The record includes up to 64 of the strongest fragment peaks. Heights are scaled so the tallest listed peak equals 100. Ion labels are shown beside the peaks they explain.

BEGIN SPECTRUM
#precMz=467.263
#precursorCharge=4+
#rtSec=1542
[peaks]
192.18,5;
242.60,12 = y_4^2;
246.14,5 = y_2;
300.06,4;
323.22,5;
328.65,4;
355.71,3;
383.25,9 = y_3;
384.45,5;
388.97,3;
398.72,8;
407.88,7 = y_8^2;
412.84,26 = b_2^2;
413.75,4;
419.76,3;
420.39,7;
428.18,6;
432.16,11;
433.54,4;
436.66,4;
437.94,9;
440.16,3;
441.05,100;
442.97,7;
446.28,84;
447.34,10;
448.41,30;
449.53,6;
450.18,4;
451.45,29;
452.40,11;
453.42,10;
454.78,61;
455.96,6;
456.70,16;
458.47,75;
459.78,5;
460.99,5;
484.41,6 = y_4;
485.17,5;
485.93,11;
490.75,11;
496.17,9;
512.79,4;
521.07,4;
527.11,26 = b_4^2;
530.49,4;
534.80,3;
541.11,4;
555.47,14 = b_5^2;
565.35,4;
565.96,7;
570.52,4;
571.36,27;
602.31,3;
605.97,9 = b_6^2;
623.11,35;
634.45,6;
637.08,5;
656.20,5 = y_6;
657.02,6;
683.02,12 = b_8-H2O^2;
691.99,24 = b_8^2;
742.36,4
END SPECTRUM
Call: (+304.21)-SK(+304.21)VEGTGDTHAR (prob. 99%)
Mods: a TMTpro tag on the N-terminus and a TMTpro tag on K2
Matched intensity: 18%
Cleavages seen: 7 of 11
Organism: Mus musculus
Measured neutral mass: 1865.023 Da
Stretches of unproven order: S1-K2, V3-E4, G7-D8, A11-R12

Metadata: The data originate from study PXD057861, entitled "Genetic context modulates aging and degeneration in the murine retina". Source species: Mus musculus. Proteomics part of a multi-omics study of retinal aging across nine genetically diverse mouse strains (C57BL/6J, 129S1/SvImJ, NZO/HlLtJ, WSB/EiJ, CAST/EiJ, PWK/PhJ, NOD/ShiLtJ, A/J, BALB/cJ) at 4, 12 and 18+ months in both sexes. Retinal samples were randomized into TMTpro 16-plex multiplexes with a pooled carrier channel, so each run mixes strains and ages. Sample details: material: retina; mixed conditions: nine mouse strains at 4, 12 and 18 months, both sexes, plus pooled carrier channel. Digestion enzyme: trypsin. The fragmentation method was CID, and the measurements were made on Orbitrap Eclipse. Expect fragment mass errors of up to 0.5 m/z.